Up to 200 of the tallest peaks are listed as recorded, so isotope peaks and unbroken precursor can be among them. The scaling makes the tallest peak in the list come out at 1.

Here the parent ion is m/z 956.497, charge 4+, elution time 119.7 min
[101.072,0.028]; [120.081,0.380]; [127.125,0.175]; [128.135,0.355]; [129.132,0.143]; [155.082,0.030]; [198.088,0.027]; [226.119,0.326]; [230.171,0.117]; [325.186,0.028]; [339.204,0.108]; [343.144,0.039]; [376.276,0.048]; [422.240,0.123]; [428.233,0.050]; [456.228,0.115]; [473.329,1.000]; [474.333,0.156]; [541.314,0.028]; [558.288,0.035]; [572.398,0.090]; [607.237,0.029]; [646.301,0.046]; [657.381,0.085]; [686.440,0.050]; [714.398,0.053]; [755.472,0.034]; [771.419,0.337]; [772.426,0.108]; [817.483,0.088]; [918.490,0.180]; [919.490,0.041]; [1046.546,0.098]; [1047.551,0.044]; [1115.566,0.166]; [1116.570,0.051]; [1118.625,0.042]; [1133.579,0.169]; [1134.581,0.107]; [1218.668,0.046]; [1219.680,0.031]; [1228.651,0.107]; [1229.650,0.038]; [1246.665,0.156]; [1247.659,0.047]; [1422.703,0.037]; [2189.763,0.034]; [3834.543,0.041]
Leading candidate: [+229.1629]-ALNEGGFQSIPQLTFPGGMLIGC[+57.0215]SPGFMNVPK[+229.1629]
Reliability: good
Chemical formula: C167[13C]8H274N40[15N]2O47S3 | Calculated monoisotopic mass: 3821.9713 Da | Explained intensity: 92% | Bond coverage: 14 of 31 | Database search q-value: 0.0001 | From protein: Electron transfer flavoprotein-ubiquinone oxidoreductase (etfdh, Q66I16) | Precursor neutral mass: 3821.959 Da
Annotation: 101.072 Imm-Q, 120.081 Imm-F, 127.125 tag reporter, 128.135 tag reporter, 129.132 tag reporter, 155.082 PG internal, 226.119 PQ internal, 230.171 cleaved tag, 339.204 IPQ internal, 343.144 PGGM internal, 376.276 y(1), 456.228 PGGML internal, 473.329 y(2), 474.333 y(2) 13C, 572.398 y(3), 646.301 PGFMNV internal, 657.381 b(4), 686.440 y(4), 714.398 b(5), 771.419 b(6), 772.426 b(6) 13C, 817.483 y(5), 918.490 b(7), 919.490 b(7) 13C, 1046.546 b(8), 1047.551 b(8) 13C, 1115.566 b(9)-H2O, 1116.570 b(9)-H2O 13C, 1118.625 y(8), 1133.579 b(9), 1134.581 b(9) 13C, 1218.668 a(10), 1219.680 a(10) 13C, 1228.651 b(10)-H2O, 1229.650 b(10)-H2O 13C, 1246.665 b(10), 1247.659 b(10) 13C, 1422.703 y(11)

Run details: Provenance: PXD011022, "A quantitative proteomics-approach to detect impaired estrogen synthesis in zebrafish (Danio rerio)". Species: Danio rerio. Recorded for this sample: material: liver; time: 21 days exposure. The proteins underwent trypsin digestion. Instrument used: Q Exactive.